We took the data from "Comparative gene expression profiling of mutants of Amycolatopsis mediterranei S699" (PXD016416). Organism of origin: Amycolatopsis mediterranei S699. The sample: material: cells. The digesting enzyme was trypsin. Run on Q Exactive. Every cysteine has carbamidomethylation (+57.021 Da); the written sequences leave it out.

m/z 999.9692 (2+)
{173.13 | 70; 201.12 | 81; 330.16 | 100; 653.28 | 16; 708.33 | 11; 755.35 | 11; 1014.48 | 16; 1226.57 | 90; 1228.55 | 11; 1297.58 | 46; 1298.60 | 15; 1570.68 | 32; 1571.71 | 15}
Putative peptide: TVEVGSEAPDFTLNDYNK, probability 0.90
Molecular formula: C87H131N21O33; Precursor error: +1.0 ppm; Share of listed intensity explained: 90%; Bond coverage: 7 of 17; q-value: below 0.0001; Protein match: Alkyl hydroperoxide reductase E (RAM_10750, A0A9R0NU11); Protein positions: 2-19; Species: Amycolatopsis mediterranei; Neutral mass: 1997.924 Da; Order taken from the database: T1-V2, G5-E7, P9-D10, F11-L13, N14-K18
Marked peaks: a(2) at 173.13, b(2) at 201.12, b(3) at 330.16, y(5) at 653.28, b(8)-H2O at 755.35, y(8) at 1014.48, y(10) at 1226.57, y(11) at 1297.58, y(14) at 1570.68